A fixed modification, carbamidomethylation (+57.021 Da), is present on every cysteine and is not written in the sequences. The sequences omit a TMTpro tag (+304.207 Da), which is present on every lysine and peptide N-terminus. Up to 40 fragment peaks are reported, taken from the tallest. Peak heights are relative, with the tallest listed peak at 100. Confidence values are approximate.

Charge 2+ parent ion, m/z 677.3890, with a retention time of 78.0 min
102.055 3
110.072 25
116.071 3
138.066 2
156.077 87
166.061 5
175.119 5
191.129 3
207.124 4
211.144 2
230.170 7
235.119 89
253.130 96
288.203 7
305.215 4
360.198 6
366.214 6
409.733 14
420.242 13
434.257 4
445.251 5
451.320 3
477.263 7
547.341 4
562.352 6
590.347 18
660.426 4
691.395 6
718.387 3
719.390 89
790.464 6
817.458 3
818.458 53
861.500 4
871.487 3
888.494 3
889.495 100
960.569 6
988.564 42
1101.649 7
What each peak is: y1 +H 156.08, y2 +P 253.13, y3 +L 366.21, b1 +D 420.24, b2 +G 477.26, b3 +L 590.35, b4 +E 719.39, b5 +V 818.46, b6 +A 889.50, b7 +V 988.56, b8 +L 1101.65, y1-H2O 138.07, y2-H2O 235.12, b6-H2O 871.49, a3 562.35, a4 691.40, a5 790.46, a6 861.50, a7 960.57, int. LP 211.14, immonium E 102.06, immonium H 110.07, intact tag 305.22
Ranked matches:
1) DGLEVAVLPH (0.99)
PTMs: only the fixed ones | Calculated mass: 1352.7625 Da | Mass error: +0.7 ppm | Intensity explained: 89% | Bonds covered: 9 of 9 | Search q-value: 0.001 | Termini: one end was not made by the enzyme | Residues whose order the peaks leave open: none

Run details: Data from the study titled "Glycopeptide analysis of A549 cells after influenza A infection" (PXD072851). Sample details: organism: Homo sapiens; influenza A virus; strain: A549; material: cells; fraction: F14. The peptides result from digestion with trypsin. Ion dissociation was performed by HCD.